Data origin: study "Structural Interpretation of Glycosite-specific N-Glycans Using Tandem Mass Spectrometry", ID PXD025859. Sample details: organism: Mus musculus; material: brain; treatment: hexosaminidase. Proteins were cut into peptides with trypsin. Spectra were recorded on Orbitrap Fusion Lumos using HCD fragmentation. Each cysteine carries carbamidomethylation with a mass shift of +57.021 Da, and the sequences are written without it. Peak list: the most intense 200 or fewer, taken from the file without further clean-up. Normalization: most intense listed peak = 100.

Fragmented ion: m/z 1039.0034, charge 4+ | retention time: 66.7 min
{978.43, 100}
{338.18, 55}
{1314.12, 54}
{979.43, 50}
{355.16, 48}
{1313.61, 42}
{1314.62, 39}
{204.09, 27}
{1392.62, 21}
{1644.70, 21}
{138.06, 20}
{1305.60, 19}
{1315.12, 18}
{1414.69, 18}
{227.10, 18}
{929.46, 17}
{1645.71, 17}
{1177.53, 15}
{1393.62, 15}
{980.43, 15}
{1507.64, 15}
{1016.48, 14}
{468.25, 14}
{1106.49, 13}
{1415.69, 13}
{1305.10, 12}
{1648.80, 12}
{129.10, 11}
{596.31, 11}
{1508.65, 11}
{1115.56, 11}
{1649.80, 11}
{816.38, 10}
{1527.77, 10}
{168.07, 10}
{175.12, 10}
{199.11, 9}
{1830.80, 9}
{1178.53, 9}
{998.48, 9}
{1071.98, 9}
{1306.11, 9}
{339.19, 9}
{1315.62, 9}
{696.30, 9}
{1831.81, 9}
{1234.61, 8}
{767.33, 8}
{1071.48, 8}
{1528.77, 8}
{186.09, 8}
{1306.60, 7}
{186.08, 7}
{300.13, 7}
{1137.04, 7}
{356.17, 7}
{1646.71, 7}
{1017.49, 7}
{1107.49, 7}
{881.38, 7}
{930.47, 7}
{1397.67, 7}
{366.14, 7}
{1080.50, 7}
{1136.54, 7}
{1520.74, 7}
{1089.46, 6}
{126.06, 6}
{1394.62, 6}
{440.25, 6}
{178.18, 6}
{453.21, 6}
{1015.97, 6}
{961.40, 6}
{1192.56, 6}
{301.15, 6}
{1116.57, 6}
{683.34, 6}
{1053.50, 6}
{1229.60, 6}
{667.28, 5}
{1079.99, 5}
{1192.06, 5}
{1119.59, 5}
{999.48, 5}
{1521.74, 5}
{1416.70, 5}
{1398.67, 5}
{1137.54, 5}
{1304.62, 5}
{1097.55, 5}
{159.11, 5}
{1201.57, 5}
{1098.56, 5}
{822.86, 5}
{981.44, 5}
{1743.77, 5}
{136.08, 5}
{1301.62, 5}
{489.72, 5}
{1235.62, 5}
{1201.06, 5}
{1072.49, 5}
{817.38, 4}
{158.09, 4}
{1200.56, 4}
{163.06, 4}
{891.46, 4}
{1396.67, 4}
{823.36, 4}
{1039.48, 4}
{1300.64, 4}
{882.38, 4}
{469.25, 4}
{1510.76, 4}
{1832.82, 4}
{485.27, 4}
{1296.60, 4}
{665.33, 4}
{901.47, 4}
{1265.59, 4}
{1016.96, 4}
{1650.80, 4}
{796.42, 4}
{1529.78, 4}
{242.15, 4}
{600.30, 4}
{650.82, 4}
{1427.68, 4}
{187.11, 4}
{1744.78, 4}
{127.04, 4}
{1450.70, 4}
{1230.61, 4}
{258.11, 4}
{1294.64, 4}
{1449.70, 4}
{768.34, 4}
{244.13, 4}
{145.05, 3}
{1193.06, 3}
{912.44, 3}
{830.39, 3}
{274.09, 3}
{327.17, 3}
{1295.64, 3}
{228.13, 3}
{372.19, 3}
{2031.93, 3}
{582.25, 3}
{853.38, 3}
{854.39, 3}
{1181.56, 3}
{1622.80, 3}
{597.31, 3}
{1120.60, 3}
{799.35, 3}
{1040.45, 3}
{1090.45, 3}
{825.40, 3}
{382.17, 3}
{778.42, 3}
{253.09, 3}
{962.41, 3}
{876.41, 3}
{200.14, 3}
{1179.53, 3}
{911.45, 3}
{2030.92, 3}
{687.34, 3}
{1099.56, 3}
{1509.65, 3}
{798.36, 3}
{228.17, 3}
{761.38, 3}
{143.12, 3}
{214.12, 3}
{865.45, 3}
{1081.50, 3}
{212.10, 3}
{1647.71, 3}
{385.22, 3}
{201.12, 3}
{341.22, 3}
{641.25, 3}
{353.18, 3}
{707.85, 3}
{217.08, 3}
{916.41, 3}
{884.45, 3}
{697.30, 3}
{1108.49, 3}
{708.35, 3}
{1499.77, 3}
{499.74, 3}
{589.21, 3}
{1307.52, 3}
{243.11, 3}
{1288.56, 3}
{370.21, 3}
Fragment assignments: 136.08 imm. Y, 158.09 y1-NH3, 159.11 SV-CO internal, 175.12 y1, 186.09 NA internal, 187.11 SV internal, 199.11 PE-CO internal, 201.12 IS internal, 212.10 PN internal, 214.12 VN internal, 217.08 SE internal, 227.10 PE internal, 228.13 GGI internal, 228.17 b2, 242.15 QI internal, 243.11 NAG internal, 253.09 HD internal, 258.11 EQ internal, 300.13 NAN internal, 301.15 SVN internal, 338.18 y2, 339.19 y2 M+1, 355.16 PEQ internal, 356.17 PEQ internal M+1, 370.21 QIQ internal, 372.19 SVNA internal, 453.21 y3, 468.25 b4-H2O, 469.25 b4-H2O M+1, 489.72 y8++, 499.74 b9-H2O++, 582.25 y4, 596.31 PEQIQ internal, 597.31 PEQIQ internal M+1, 600.30 b5, 641.25 PNANED internal, 650.82 b12++, 683.34 PEQIQS internal, 687.34 b6, 696.30 y5, 697.30 y5 M+1, 707.85 b14++, 708.35 b14++ M+1, 767.33 y6, 768.34 y6 M+1, 798.36 b7-H2O, 799.35 b7-NH3, 816.38 b7, 817.38 b7 M+1, 822.86 y14++, 823.36 y14++ M+1, 881.38 y7, 882.38 y7 M+1, 901.47 a8, 911.45 b8-H2O, 912.44 b8-NH3, 929.46 b8, 930.47 b8 M+1, 961.40 y8-NH3, 962.41 y8-NH3 M+1, 978.43 y8, 979.43 y8 M+1, 980.43 y8 M+2, 981.44 y8 M+3, 998.48 b9-H2O, 999.48 b9-H2O M+1, 1015.97 y18++, 1016.48 b9, 1017.49 b9 M+1, 1071.48 y19-NH3++, 1071.98 y19-NH3++ M+1, 1072.49 y19-NH3++ M+2, 1079.99 y19++, 1080.50 y19++ M+1, 1089.46 y9-NH3, 1090.45 y9-NH3 M+1, 1097.55 b10-H2O, 1098.56 b10-H2O M+1, 1099.56 b10-H2O M+2, 1106.49 y9, 1107.49 y9 M+1, 1108.49 y9 M+2, 1115.56 b10, 1116.57 b10 M+1, 1136.54 y20++, 1137.04 y20++ M+1, 1137.54 y20++ M+2, 1177.53 y10, 1178.53 y10 M+1, 1179.53 y10 M+2, 1192.06 y21-NH3++, 1192.56 y21-NH3++ M+1, 1193.06 y21-NH3++ M+2, 1200.56 y21++, 1201.06 y21++ M+1, 1201.57 y21++ M+2, 1229.60 b11, 1230.61 b11 M+1, 1288.56 y11-NH3, 1300.64 b12, 1304.62 y23-H2O++, 1305.10 y23-NH3++, 1305.60 y23-NH3++ M+1, 1306.11 y23-NH3++ M+2, 1306.60 y23-NH3++ M+3, 1313.61 y23++, 1314.12 y23++ M+1, 1314.62 y23++ M+2, 1315.12 y23++ M+3, 1392.62 y12, 1393.62 y12 M+1, 1394.62 y12 M+2, 1396.67 b14-H2O, 1397.67 b14-NH3, 1398.67 b14-NH3 M+1, 1414.69 b14, 1415.69 b14 M+1, 1416.70 b14 M+2, 1499.77 a15, 1507.64 y13, 1508.65 y13 M+1, 1509.65 y13 M+2, 1527.77 b15, 1528.77 b15 M+1, 1529.78 b15 M+2, 1644.70 y14, 1645.71 y14 M+1, 1646.71 y14 M+2, 1647.71 y14 M+3, 1743.77 y15, 1744.78 y15 M+1, 1830.80 y16, 1831.81 y16 M+1, 1832.82 y16 M+2, 2030.92 y18, 2031.93 y18 M+1
Best match: VKEENSEISVNAGGIPEQIQSLSVHDSQAQPNANEDYR, 0.98
Modifications: none
Calculated monoisotopic mass: 4151.9632 Da
Mass error: +5.1 ppm
Explained intensity: 79%
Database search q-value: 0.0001
Protein: STE20/SPS1-related proline-alanine-rich protein kinase (Stk39, Q9Z1W9)
Position in protein: 420-457
Neutral mass: 4151.984 Da
Residues the ladder does not order: V1-K2, E3-N5, P16-E17, S21-L22, S27-Q28